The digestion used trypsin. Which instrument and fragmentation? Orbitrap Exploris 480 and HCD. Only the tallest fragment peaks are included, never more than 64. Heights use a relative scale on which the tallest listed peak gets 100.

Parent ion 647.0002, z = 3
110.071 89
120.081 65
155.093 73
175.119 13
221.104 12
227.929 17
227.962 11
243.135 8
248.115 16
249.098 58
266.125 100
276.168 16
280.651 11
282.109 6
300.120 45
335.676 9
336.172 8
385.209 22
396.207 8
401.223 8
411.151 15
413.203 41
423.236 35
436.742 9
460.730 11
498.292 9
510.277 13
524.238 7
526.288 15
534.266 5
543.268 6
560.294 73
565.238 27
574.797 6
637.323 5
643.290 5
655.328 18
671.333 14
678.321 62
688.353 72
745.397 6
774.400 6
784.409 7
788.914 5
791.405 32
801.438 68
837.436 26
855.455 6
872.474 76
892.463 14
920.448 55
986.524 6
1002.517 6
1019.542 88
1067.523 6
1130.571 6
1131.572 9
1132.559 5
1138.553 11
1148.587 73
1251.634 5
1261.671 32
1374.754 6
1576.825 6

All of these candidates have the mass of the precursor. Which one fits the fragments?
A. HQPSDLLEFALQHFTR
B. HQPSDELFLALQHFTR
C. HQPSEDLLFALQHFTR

It is A, HQPSDLLEFALQHFTR. Count the b and y ions that match: 31 for A, 21 for B and 23 for C.

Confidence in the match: secure, 99%
Marked peaks:
175.119 y1
276.168 y2
423.236 y3
560.294 y4
280.651 y4²⁺
688.353 y5
801.438 y6
401.223 y6²⁺
872.474 y7
436.742 y7²⁺
1019.542 y8
510.277 y8²⁺
1148.587 y9
574.797 y9²⁺
1261.671 y10
1374.754 y11
745.397 y12²⁺
1576.825 y13
788.914 y13²⁺
837.436 y14²⁺
266.125 b2
565.238 b5
678.321 b6
791.405 b7
396.207 b7²⁺
920.448 b8
460.730 b8²⁺
1067.523 b9
534.266 b9²⁺
1138.553 b10
1251.634 b11
543.268 y4-NH3
671.333 y5-NH3
335.676 y5-H2O²⁺
784.409 y6-NH3
855.455 y7-NH3
1002.517 y8-NH3
1130.571 y9-H2O
892.463 y15-H2O²⁺
248.115 b2-H2O
249.098 b2-NH3
243.135 internal-LE
282.109 internal-PSD-H2O
300.120 internal-PSD
413.203 internal-PSDL
526.288 internal-PSDLL
655.328 internal-PSDLLE
110.071 Imm-H
120.081 Imm-F